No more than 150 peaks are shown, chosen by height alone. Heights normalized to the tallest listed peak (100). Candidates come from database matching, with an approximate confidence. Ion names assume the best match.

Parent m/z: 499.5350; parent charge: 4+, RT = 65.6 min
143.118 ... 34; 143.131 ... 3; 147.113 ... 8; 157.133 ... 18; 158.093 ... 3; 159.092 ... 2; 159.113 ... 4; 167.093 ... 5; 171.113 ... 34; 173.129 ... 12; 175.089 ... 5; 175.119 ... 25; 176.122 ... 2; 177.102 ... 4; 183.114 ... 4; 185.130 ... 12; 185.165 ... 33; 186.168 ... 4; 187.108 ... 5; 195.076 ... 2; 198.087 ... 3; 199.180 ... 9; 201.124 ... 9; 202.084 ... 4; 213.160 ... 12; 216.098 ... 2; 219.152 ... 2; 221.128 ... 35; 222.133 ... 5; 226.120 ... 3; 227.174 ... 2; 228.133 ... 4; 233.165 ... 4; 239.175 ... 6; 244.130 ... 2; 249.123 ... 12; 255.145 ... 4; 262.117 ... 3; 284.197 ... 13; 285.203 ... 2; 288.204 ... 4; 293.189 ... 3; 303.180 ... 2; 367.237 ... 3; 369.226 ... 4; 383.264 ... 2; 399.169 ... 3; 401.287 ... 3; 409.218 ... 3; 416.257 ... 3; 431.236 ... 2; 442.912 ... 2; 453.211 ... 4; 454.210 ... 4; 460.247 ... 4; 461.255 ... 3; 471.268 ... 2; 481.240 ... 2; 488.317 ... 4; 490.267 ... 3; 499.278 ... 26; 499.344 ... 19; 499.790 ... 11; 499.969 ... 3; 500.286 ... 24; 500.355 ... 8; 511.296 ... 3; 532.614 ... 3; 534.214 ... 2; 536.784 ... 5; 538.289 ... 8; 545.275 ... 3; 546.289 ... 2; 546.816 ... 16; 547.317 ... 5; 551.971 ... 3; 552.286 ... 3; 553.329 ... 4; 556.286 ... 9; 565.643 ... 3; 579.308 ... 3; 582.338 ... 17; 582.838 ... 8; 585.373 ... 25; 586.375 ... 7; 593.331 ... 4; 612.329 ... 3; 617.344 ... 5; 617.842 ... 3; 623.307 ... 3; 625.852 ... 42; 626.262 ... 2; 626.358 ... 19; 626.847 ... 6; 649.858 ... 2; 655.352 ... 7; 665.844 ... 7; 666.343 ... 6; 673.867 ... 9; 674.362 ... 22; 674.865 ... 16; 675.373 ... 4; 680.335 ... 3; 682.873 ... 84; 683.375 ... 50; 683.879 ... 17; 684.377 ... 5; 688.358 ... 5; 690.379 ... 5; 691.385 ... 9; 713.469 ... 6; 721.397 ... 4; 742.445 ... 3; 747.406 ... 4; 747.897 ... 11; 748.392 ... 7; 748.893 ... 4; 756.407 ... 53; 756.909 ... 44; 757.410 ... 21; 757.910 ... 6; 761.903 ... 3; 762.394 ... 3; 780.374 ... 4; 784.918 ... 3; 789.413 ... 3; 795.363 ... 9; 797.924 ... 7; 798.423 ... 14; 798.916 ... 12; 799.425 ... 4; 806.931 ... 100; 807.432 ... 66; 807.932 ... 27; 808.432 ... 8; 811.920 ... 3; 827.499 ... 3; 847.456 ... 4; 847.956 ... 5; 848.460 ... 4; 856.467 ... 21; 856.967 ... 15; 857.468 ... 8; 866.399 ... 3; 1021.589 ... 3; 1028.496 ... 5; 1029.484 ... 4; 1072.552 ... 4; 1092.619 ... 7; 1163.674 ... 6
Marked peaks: 175.119 -> y1, 288.204 -> y2, 401.287 -> y3, 488.317 -> y4, 585.373 -> y5, 293.189 -> y5 2+, 713.469 -> y6, 1021.589 -> y8, 511.296 -> y8 2+, 1092.619 -> y9, 546.816 -> y9 2+, 1163.674 -> y10, 582.338 -> y10 2+, 625.852 -> y11 2+, 682.873 -> y12 2+, 756.407 -> y13 2+, 806.931 -> y14 2+, 538.289 -> y14 3+, 856.467 -> y15 2+, 171.113 -> b2, 284.197 -> b3, 383.264 -> b4, 797.924 -> b15 2+, 158.093 -> y1-NH3, 617.344 -> y11-NH3 2+, 673.867 -> y12-H2O 2+, 674.362 -> y12-NH3 2+, 747.406 -> y13-H2O 2+, 747.897 -> y13-NH3 2+, 798.423 -> y14-NH3 2+, 847.456 -> y15-H2O 2+, 847.956 -> y15-NH3 2+, 789.413 -> b15-NH3 2+, 143.118 -> a2, 157.133 -> AL-CO internal, 173.129 -> VT-CO internal, 183.114 -> VT-H2O internal, 185.130 -> AL internal, 185.165 -> LV-CO internal, 199.180 -> LI-CO internal, 201.124 -> VT internal, 202.084 -> NS internal, 213.160 -> LV internal, 221.128 -> TF-CO internal, 227.174 -> LI internal, 249.123 -> TF internal, 262.117 -> FN internal, 176.122 -> y1 M+1, 186.168 -> LV-CO internal M+1, 222.133 -> TF-CO internal M+1, 285.203 -> b3 M+1, 547.317 -> y9 2+ M+1, 582.838 -> y10 2+ M+1, 586.375 -> y5 M+1, 617.842 -> y11-NH3 2+ M+1, 626.358 -> y11 2+ M+1, 674.865 -> y12-NH3 2+ M+1, 675.373 -> y12-NH3 2+ M+2, 683.375 -> y12 2+ M+1, 683.879 -> y12 2+ M+2, 684.377 -> y12 2+ M+3, 748.392 -> y13-NH3 2+ M+1, 748.893 -> y13-NH3 2+ M+2, 756.909 -> y13 2+ M+1, 757.410 -> y13 2+ M+2, 757.910 -> y13 2+ M+3, 807.432 -> y14 2+ M+1, 807.932 -> y14 2+ M+2, 808.432 -> y14 2+ M+3, 848.460 -> y15-NH3 2+ M+1, 856.967 -> y15 2+ M+1, 857.468 -> y15 2+ M+2
Putative IDs:
1. VALVTFNSAAH(+57.02)NKPSLIR | likely, 75%

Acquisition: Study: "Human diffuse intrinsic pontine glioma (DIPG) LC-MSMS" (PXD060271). Taxonomy: Homo sapiens. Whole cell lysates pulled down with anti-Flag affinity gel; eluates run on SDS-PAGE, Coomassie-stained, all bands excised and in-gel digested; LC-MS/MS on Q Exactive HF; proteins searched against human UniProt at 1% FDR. Proteins were proteolysed with trypsin. Note that the data were acquired on Q Exactive HF with HCD fragmentation.